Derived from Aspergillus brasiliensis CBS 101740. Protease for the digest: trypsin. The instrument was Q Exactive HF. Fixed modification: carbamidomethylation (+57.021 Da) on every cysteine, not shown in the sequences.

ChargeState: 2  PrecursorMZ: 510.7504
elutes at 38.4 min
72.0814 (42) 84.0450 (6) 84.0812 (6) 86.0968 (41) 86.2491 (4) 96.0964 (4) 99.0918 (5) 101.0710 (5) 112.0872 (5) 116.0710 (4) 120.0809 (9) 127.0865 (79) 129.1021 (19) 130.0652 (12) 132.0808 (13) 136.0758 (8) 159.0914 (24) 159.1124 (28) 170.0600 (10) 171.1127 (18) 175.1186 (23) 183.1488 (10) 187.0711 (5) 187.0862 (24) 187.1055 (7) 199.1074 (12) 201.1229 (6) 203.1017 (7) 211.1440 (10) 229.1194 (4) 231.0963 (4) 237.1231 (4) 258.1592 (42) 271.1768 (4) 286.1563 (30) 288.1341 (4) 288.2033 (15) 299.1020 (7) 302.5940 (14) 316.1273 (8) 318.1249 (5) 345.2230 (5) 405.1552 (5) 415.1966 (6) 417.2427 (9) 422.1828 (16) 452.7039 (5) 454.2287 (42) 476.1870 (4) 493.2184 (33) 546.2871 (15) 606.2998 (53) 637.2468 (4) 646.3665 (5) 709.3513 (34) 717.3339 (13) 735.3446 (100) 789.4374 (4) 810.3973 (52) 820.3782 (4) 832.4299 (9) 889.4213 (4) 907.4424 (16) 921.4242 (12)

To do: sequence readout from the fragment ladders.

Precursor: m/z 510.7504; charge: 2+; neutral mass: 1019.486 Da.

y ions in order from the C-terminus, measured from water plus a proton (19.018):
y1 175.1186: +156.1008 = R
y3 422.1828: +247.0642 = a gap (could be C(+57.02) + S, in either order)
y4 493.2184: +71.0356 = A
y5 606.2998: +113.0814 = L/I
y6 735.3446: +129.0448 = E
y7 921.4242: +186.0796 = W
Between the last y ion and the whole peptide (MH+): 99.07 = V

Start at 1.007 (a proton) and follow the b series from the N-terminus:
b2 286.1563: +285.1490 = a gap (could be E + R, or V + W, in either order)
b3 415.1966: +129.0403 = E

Together the steps give VWELA{247.0642}R, with each open stretch written as its mass. Each L may be isoleucine.

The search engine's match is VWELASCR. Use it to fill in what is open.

SC[+57.0215] accounts for the 247.0642 gap (calc. 247.063).
Peptide mass: 1019.486 Da (calculated).

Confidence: 0.99
Labelled peaks:
m/z 735.34: y6
m/z 606.30: y5
m/z 258.16: a2
m/z 72.08: immonium V
m/z 86.10: immonium L/I
m/z 493.22: y4
m/z 286.16: b2
m/z 159.09: immonium W
m/z 175.12: y1
m/z 422.18: y3
m/z 717.33: y6-H2O
m/z 921.42: y7
m/z 316.13: internal WE
m/z 415.20: b3
m/z 84.05: immonium E-H2O
m/z 318.12: y2-NH3
m/z 112.09: immonium R-NH3
m/z 452.70: y7-NH3^2
m/z 405.16: y3-NH3
m/z 288.13: internal WE-CO
m/z 476.19: y4-NH3